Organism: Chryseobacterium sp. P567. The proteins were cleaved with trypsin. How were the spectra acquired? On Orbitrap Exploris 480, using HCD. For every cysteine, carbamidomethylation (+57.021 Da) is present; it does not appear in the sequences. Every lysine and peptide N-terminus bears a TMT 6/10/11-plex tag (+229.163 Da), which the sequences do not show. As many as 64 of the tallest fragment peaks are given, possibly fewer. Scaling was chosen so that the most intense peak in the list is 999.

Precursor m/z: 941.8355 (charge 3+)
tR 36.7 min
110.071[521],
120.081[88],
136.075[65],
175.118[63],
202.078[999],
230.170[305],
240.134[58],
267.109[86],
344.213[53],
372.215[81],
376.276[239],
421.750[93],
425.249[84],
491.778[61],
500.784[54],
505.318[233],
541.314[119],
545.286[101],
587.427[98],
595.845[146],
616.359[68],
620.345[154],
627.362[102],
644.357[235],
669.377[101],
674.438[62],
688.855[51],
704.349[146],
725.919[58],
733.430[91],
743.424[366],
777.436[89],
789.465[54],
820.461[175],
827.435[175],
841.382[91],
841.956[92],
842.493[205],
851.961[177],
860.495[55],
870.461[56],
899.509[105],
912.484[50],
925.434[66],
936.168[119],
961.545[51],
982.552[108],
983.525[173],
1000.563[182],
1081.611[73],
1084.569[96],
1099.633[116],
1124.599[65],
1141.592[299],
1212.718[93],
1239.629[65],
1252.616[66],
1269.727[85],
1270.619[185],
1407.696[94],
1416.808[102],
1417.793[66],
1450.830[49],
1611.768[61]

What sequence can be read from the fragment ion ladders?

The neutral mass of the precursor (m/z 941.8355, 3+) is 2822.485 Da.

Beginning at water plus a proton (19.018), read the y ions from the C-terminus:
y1 376.276: +357.258 = K(+229.16)
y2 505.318: +129.042 = E
y3 620.345: +115.027 = D
y4 733.430: +113.085 = L/I
y5 820.461: +87.031 = S
y6 983.525: +163.064 = Y
y7 1084.569: +101.044 = T
y8 1141.592: +57.023 = G
y10 1407.696: +266.104 = a gap that may be E + H (this step gives no order)
Mass difference, last y ion to MH+: 1415.80 = a gap, not read here

b series, reading in from the N-terminus, initial value a proton (1.007):
b1 344.213: +343.206 = N with the terminal +229.16
b3 545.286: +201.073 = a gap that may be N + S (this step gives no order)
b4 644.357: +99.071 = V
b5 743.424: +99.067 = V
b6 842.493: +99.069 = V
b7 899.509: +57.016 = G
b8 1000.563: +101.054 = T
b9 1099.633: +99.070 = V
b10 1212.718: +113.085 = L/I
b11 1269.727: +57.009 = G
b12 1416.808: +147.081 = F

That gives N[gap 201.073]VVVGTVLGF[gap 266.104]GTYSLDEK; these steps do not settle the rest. Each L may be isoleucine.

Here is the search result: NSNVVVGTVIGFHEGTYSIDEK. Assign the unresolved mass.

- SN: calculated 201.075, observed 201.073
- HE: calculated 266.102, observed 266.104
Peptide mass: 2822.486 Da (calculated).

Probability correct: 99%
Peaks accounted for: imm H at 110.07, imm F at 120.08, imm Y at 136.08, intact tag at 230.17, internal HE at 267.11, b1 at 344.21, y1 at 376.28, y2 at 505.32, b3 at 545.29, a4 at 616.36, y3 at 620.35, b4 at 644.36, y10 2+ at 704.35, y4 at 733.43, b5 at 743.42, b13 2+ at 777.44, y5 at 820.46, y21 3+ at 827.44, b14 2+ at 841.96, b6 at 842.49, b15 2+ at 870.46, b7 at 899.51, precursor-NH3 3+ at 936.17, b8-H2O at 982.55, y6 at 983.53, b8 at 1000.56, b9-H2O at 1081.61, y7 at 1084.57, b9 at 1099.63, y8 at 1141.59, b10 at 1212.72, y9-H2O at 1252.62, b11 at 1269.73, y10 at 1407.70, b12 at 1416.81